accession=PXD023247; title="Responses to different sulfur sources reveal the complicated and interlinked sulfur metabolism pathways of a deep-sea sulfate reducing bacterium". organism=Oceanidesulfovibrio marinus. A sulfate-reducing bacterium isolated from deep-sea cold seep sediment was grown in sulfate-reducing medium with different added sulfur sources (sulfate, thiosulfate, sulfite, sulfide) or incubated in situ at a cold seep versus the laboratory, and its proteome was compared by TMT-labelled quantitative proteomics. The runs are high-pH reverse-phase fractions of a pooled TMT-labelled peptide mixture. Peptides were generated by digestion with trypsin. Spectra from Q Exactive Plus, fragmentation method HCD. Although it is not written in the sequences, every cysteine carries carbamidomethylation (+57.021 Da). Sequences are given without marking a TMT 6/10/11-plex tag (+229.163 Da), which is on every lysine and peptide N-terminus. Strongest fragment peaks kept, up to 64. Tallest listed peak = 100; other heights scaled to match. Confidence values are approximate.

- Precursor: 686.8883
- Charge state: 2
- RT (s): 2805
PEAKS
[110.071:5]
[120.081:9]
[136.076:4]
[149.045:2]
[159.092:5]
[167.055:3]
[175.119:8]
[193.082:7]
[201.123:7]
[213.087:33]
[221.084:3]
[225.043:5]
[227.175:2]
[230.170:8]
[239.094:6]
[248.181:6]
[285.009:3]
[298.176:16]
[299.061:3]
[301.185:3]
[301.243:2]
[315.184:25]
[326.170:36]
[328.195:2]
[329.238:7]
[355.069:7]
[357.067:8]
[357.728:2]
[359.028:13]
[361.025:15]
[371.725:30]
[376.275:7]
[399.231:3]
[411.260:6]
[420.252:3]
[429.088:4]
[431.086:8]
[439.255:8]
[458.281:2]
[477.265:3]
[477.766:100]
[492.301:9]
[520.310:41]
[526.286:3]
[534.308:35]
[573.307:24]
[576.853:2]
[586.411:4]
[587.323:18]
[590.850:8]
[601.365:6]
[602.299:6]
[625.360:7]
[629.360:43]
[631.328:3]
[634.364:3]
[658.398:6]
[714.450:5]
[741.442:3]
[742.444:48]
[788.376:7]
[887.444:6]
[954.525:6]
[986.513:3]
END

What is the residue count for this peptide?
It contains 10 residues.

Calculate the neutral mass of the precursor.
Neutral mass: 1371.762 Da; formula: (m/z − 1.00728) × 2.

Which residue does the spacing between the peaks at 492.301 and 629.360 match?
Measured gap 137.059 versus residue mass 137.059: a match to histidine (H).

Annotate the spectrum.
mz,ion
193.082,y2
631.328,y6
329.238,b1
492.301,b2
629.360,b3
742.444,b4
420.252,b5++
954.525,b6
477.766,b6++
534.308,b7++
590.850,b8++
634.364,b9++
625.360,b9-H2O++
301.243,a1
601.365,a3
714.450,a4
201.123,internal LS
213.087,internal PD
227.175,internal IL
326.170,internal LPD
439.255,internal LPDI
526.286,internal PDILS
110.071,Imm-H
136.076,Imm-Y
230.170,tag ion

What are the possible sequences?
VYHLPDILSS (99%)

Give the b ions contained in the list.
b1, b2, b3, b4, b5, b6, b7, b8 and b9.

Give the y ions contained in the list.
y2 and y6.

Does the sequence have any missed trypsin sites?
No.

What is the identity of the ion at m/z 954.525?
The annotation at m/z 954.525 is b6, which stands for the first 6 residues (VYHLPD), charge 1+.